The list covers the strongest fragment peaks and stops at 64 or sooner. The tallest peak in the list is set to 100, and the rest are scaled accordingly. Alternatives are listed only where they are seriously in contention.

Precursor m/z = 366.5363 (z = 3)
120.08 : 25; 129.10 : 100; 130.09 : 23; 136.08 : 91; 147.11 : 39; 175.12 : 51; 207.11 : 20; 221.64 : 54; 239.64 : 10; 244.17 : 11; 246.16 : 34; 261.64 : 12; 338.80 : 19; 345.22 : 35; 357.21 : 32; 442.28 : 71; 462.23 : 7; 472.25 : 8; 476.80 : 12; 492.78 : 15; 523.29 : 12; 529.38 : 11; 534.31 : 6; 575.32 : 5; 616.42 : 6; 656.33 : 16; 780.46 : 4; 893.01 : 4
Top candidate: KVEPSDPVAR
Match probability: 0.99
Chemical formula: C47H80N14O16
Theoretical neutral mass: 1096.5877 Da
Bond coverage: 5 of 9
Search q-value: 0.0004
Neutral mass: 1096.587 Da
Residues the ladder does not order: K1-E3, P4-D6
Explained peaks: 175.12 (y1) | 246.16 (y2) | 345.22 (y3) | 442.28 (y4) | 221.64 (y4(2+)) | 357.21 (b3) | 656.33 (b6) | 523.29 (b5-H2O)

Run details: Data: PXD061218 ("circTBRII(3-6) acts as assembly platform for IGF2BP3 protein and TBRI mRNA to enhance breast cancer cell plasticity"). The sample comes from Homo sapiens. Conditions of this sample: strain: MDA-MB-231; material: cell lysate; extract: RNA pull-down with biotinylated antisense probe, on-bead tryptic digest. Digestion protease: trypsin. The spectra come from Orbitrap Exploris 480, and fragmentation was by HCD.